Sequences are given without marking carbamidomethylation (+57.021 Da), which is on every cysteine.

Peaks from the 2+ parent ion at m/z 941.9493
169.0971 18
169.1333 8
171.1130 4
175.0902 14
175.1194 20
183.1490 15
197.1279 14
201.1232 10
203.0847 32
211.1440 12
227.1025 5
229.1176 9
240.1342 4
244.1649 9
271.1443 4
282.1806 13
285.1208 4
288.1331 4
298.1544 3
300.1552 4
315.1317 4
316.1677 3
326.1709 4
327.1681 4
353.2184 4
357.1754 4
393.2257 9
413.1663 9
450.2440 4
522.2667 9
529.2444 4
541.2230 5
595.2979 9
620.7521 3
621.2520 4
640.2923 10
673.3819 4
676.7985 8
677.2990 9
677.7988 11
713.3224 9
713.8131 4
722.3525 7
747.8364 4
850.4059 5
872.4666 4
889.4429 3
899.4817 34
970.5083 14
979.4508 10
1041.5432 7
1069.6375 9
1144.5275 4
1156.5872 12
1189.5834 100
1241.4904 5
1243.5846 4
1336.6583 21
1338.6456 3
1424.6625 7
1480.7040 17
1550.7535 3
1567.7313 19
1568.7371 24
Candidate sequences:
1. AMISGSFPLEQAEEAFR	firm
Modifications: none
Molecular formula: C83H127N21O27S
Bonds covered: 11 of 16
Protein match: L-idonate 5-dehydrogenase (idnD, Q5LQR4)
Residues: 315-331
Precursor neutral mass: 1881.884 Da
Stretches of unproven order: A1-M2, G5-S6, P8-L9, A12-E13, A15-F16
Assigned peaks: {"y1": 175.1194, "y3": 393.2257, "y4": 522.2667, "y6": 722.3525, "y7": 850.4059, "y8": 979.4508, "y10": 1189.5834, "y10^2+": 595.2979, "y11": 1336.6583, "y13": 1480.7040, "y14": 1567.7313, "b2": 203.0847, "b3": 316.1677, "b3-H2O": 298.1544, "b6-H2O": 529.2444, "b11-NH3": 1144.5275, "a2": 175.0902, "int(PL-CO)": 183.1490, "int(IS)": 201.1232, "int(PL)": 211.1440, "y14 13C": 1568.7371}

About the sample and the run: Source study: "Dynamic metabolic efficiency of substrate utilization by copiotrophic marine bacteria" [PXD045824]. The study covers Alteromonas macleodii and Ruegeria pomeroyi DSS-3. Experimental condition: strain: DSS-3; material: cells; medium: acetate. Peptides were produced with trypsin as the protease. MS used: Orbitrap Fusion.